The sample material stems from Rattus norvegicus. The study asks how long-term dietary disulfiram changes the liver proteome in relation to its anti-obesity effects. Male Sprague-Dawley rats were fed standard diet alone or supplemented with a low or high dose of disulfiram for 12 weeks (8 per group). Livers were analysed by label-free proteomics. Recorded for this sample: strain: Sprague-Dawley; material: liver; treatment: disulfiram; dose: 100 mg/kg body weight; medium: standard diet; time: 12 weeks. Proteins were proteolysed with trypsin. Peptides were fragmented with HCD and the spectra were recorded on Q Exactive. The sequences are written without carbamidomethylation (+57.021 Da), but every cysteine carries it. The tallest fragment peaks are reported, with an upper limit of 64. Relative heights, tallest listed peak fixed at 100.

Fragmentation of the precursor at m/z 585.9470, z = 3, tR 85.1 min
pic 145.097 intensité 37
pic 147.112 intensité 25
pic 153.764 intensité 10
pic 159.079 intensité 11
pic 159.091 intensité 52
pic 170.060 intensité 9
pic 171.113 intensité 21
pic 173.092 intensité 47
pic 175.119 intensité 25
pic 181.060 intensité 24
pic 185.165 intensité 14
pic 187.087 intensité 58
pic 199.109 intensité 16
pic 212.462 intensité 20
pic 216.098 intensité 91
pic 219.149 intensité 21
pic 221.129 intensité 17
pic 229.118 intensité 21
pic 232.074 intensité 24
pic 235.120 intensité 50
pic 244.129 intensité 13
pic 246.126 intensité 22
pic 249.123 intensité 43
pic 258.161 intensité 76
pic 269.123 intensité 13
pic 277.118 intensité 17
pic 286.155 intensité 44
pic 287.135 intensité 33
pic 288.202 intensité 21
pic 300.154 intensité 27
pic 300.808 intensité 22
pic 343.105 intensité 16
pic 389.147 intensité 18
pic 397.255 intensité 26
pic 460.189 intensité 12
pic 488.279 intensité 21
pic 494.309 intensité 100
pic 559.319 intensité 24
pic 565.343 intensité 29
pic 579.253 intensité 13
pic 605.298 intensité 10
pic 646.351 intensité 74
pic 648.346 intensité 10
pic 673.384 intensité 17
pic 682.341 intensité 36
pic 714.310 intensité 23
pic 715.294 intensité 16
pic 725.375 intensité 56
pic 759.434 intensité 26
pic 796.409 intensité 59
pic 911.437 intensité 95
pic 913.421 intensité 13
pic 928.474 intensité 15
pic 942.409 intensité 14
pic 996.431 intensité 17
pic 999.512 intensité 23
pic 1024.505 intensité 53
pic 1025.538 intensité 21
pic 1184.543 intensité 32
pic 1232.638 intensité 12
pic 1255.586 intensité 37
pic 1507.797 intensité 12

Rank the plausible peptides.
- VWSQACLDACAPHLK [99%]

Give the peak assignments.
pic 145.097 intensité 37 [none]
pic 147.112 intensité 25 [y(1)+]
pic 153.764 intensité 10 [none]
pic 159.079 intensité 11 [none]
pic 159.091 intensité 52 [imm. W]
pic 170.060 intensité 9 [none]
pic 171.113 intensité 21 [none]
pic 173.092 intensité 47 [none]
pic 175.119 intensité 25 [none]
pic 181.060 intensité 24 [none]
pic 185.165 intensité 14 [none]
pic 187.087 intensité 58 [none]
pic 199.109 intensité 16 [none]
pic 212.462 intensité 20 [none]
pic 216.098 intensité 91 [none]
pic 219.149 intensité 21 [none]
pic 221.129 intensité 17 [none]
pic 229.118 intensité 21 [none]
pic 232.074 intensité 24 [none]
pic 235.120 intensité 50 [none]
pic 244.129 intensité 13 [none]
pic 246.126 intensité 22 [none]
pic 249.123 intensité 43 [none]
pic 258.161 intensité 76 [a(2)+]
pic 269.123 intensité 13 [internal SQA-H2O]
pic 277.118 intensité 17 [none]
pic 286.155 intensité 44 [b(2)+]
pic 287.135 intensité 33 [internal SQA]
pic 288.202 intensité 21 [none]
pic 300.154 intensité 27 [internal LDA]
pic 300.808 intensité 22 [none]
pic 343.105 intensité 16 [none]
pic 389.147 intensité 18 [internal CLD]
pic 397.255 intensité 26 [y(3)+]
pic 460.189 intensité 12 [none]
pic 488.279 intensité 21 [none]
pic 494.309 intensité 100 [y(4)+]
pic 559.319 intensité 24 [none]
pic 565.343 intensité 29 [y(5)+]
pic 579.253 intensité 13 [none]
pic 605.298 intensité 10 [none]
pic 646.351 intensité 74 [none]
pic 648.346 intensité 10 [none]
pic 673.384 intensité 17 [none]
pic 682.341 intensité 36 [none]
pic 714.310 intensité 23 [none]
pic 715.294 intensité 16 [none]
pic 725.375 intensité 56 [y(6)+]
pic 759.434 intensité 26 [none]
pic 796.409 intensité 59 [y(7)+]
pic 911.437 intensité 95 [y(8)+]
pic 913.421 intensité 13 [none]
pic 928.474 intensité 15 [none]
pic 942.409 intensité 14 [b(8)-H2O+]
pic 996.431 intensité 17 [none]
pic 999.512 intensité 23 [none]
pic 1024.505 intensité 53 [none]
pic 1025.538 intensité 21 [none]
pic 1184.543 intensité 32 [y(10)+]
pic 1232.638 intensité 12 [none]
pic 1255.586 intensité 37 [y(11)+]
pic 1507.797 intensité 12 [none]

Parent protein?
Xylulose kinase (Xylb, Q3MIF4), residues 228 to 242.

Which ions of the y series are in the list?
y1, y3, y4, y5, y6, y7, y8, y10 and y11.